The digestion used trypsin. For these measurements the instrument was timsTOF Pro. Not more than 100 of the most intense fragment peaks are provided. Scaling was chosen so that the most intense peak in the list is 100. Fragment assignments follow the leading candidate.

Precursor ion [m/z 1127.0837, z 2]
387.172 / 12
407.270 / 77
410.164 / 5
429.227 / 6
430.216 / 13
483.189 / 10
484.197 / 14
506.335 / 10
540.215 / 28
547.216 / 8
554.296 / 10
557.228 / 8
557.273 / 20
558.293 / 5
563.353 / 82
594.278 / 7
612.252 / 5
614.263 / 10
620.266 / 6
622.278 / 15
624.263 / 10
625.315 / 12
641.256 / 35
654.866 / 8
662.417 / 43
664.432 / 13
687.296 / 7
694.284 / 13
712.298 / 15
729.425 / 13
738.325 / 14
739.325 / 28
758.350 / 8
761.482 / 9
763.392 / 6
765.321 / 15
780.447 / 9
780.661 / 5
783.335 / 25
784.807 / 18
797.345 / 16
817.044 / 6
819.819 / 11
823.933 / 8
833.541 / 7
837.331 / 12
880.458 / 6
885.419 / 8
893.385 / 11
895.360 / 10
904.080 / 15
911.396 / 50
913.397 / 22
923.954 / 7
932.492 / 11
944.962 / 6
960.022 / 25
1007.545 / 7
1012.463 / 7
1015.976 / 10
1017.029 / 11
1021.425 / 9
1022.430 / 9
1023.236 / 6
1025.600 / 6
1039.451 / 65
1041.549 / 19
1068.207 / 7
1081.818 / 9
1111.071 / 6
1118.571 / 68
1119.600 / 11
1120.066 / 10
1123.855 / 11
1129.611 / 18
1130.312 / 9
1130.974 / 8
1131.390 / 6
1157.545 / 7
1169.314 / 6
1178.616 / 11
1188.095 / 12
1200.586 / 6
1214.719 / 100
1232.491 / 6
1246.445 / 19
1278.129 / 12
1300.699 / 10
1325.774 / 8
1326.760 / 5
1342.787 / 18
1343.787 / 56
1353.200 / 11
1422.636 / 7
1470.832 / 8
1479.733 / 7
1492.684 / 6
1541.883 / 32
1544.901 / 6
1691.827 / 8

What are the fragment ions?
1214.719 [y12]; 563.353 [y5]; 407.270 [y3]; 1118.571 [parent-NH3++]; 1039.451 [b10]; 911.396 [b9]; 662.417 [y6]; 641.256 [b6]; 1541.883 [y15]; 540.215 [b5]; 783.335 [b8]; 1342.787 [y13]; 765.321 [b8-H2O]; 712.298 [b7]; 694.284 [b7-H2O]; 893.385 [b9-H2O]; 1017.029 [y20++]; 506.335 [y4]; 483.189 [b4]; 1022.430 [b10-NH3]; 761.482 [y7]; 1021.425 [b10-H2O]; 1470.832 [y14]; 1492.684 [b15]

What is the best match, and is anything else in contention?
1. YGDFGTAAQQPDGLAVVGVFLK | very high, 99%

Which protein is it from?
Carbonic anhydrase 2 (CA2, P00922), residues 127 to 148 (not unique: other genes encoding it, 2).

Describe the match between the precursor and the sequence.
Taking 1127.0811 as the calculated m/z, the error equals +2.3 ppm.

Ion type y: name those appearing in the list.
y3, y4, y5, y6, y7, y12, y13, y14, y15 and y20.

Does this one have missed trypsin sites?
None.